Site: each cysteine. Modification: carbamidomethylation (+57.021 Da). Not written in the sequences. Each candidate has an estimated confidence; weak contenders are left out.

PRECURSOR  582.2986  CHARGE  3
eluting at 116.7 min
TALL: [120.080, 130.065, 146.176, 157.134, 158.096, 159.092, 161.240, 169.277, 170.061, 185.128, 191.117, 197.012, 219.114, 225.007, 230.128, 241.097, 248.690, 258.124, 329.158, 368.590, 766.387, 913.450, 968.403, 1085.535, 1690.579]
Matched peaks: 120.080 immonium F; 157.134 internal AL-CO; 159.092 immonium W; 185.128 internal AL; 191.117 internal AF-CO; 219.114 internal AF; 230.128 a2; 258.124 b2; 329.158 b3; 766.387 y8; 913.450 y9; 1085.535 y11
Sequence: WAALAFATFGPHGPSSK 90%
Modifications: none
Theoretical neutral mass: 1743.8733 Da
Precursor mass error: +0.4 ppm
Cleavages seen: 5 of 16
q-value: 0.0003
Source protein: Uncharacterized protein (CHLRE_17g743597v5, A0A2K3CRX4)
Location: 217-233
Species: Chlamydomonas reinhardtii
Residues whose order the peaks leave open: W1-A2, L4-F6, A7-T8, G10-K17

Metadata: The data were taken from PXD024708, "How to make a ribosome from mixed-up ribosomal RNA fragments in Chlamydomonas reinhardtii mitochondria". The sample originates from Chlamydomonas reinhardtii. Cleaved with trypsin. Tandem mass spectra were obtained on Q Exactive.